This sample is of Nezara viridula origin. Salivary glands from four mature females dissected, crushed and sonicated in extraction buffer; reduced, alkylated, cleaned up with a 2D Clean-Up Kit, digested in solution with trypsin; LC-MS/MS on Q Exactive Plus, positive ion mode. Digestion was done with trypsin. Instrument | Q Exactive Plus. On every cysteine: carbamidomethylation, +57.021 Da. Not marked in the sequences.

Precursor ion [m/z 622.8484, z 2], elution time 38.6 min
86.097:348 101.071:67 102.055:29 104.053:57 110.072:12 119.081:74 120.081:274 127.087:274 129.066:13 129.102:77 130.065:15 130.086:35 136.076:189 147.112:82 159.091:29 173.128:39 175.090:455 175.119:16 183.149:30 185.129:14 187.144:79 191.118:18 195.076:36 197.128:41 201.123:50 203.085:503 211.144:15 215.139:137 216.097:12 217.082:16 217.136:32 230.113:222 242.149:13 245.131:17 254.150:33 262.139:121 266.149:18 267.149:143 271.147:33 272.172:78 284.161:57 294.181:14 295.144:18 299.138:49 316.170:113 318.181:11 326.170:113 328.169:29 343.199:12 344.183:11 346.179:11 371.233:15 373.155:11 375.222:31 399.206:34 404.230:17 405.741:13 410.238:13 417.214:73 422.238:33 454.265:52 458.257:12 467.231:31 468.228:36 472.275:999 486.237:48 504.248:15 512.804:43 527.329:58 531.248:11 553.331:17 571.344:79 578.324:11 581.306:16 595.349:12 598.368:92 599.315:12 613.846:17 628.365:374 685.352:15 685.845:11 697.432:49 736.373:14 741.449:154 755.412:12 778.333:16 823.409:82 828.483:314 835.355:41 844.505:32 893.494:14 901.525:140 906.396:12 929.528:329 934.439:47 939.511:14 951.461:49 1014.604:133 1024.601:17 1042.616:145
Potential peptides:
- AMLTSIGVPLDK, probability 99%
Modified residues: none
Error: -1.9 ppm
Share of listed intensity explained: 65%
Cleavages seen: 10 of 11
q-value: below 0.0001
Organism: Nezara viridula
Measured neutral mass: 1243.682 Da
Stretches of unproven order: A1-M2
Explained peaks: 147.112 [y1]; 262.139 [y2]; 375.222 [y3]; 472.275 [y4]; 571.344 [y5]; 628.365 [y6]; 741.449 [y7]; 828.483 [y8]; 929.528 [y9]; 1042.616 [y10]; 203.085 [b2]; 316.170 [b3]; 417.214 [b4]; 504.248 [b5]; 129.102 [y1-H2O]; 130.086 [y1-NH3]; 454.265 [y4-H2O]; 553.331 [y5-H2O]; 405.741 [y8-H2O²⁺]; 1024.601 [y10-H2O]; 512.804 [y10-H2O²⁺]; 578.324 [y11-H2O²⁺]; 399.206 [b4-H2O]; 486.237 [b5-H2O]; 599.315 [b6-H2O]; 755.412 [b8-H2O]; 175.090 [a2]; 613.846 [precursor-H2O²⁺]; 173.128 [internal SI-CO]; 183.149 [internal PL-CO]; 187.144 [internal LT-CO]; 197.128 [internal VP]; 201.123 [internal SI]; 211.144 [internal PL]; 215.139 [internal LT]; 217.136 [internal ML-CO]; 245.131 [internal ML]; 254.150 [internal GVP]; 326.170 [internal PLD]; 328.169 [internal MLT-H2O]; 346.179 [internal MLT]; 86.097 [imm. L/I]; 104.053 [imm. M]